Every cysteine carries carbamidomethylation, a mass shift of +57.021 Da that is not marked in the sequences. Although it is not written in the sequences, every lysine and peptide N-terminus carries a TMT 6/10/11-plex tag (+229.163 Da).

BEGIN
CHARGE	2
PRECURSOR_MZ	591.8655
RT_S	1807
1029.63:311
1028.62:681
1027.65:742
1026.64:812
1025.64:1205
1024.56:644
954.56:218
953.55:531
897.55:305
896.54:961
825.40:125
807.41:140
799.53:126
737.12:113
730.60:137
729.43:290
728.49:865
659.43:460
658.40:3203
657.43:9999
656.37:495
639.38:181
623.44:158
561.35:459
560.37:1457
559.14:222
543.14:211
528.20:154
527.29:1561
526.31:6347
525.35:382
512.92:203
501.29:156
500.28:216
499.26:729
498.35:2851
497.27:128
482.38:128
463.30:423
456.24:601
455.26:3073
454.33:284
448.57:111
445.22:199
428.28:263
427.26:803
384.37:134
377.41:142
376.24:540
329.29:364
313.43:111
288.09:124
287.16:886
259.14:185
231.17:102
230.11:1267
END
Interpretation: GPAAPPSK 99%
Modified residues: only the fixed ones
Molecular formula: C48[13C]8H93N11[15N]2O14
Precursor mass error: -0.8 ppm
Bond coverage: 6 of 7
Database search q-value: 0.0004
Protein match: Myb-like domain-containing protein (PECAL_5P21380, A0A8J2SW60)
Residues: 314-321
Taxon: Pelagomonas calceolata
Precursor neutral mass: 1181.716 Da
Annotated peaks:
m/z 287.16: b1
m/z 329.29: y4^2
m/z 376.24: y1
m/z 377.41: y1+i
m/z 427.26: a3
m/z 455.26: b3
m/z 456.24: b3+i
m/z 463.30: y2
m/z 498.35: a4
m/z 526.31: b4
m/z 527.29: b4+i
m/z 560.37: y3
m/z 561.35: y3+i
m/z 657.43: y4
m/z 658.40: y4+i
m/z 728.49: y5
m/z 729.43: y5+i
m/z 807.41: b7
m/z 896.54: y7
m/z 897.55: y7+i

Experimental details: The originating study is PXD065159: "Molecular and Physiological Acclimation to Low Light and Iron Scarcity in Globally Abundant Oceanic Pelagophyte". The biological material was derived from Pelagomonas calceolata. Recorded for this sample: strain: CCMP1756; material: cells; medium: Aquil synthetic seawater; mixed conditions: iron replete, deplete and resupply at high and low light, day and night, plus pooled reference; fraction: 9. Peptides were produced with trypsin as the protease. Instrument = LTQ Orbitrap Velos; fragmentation = CID. MS2 resolution: low (0.5 m/z tolerance).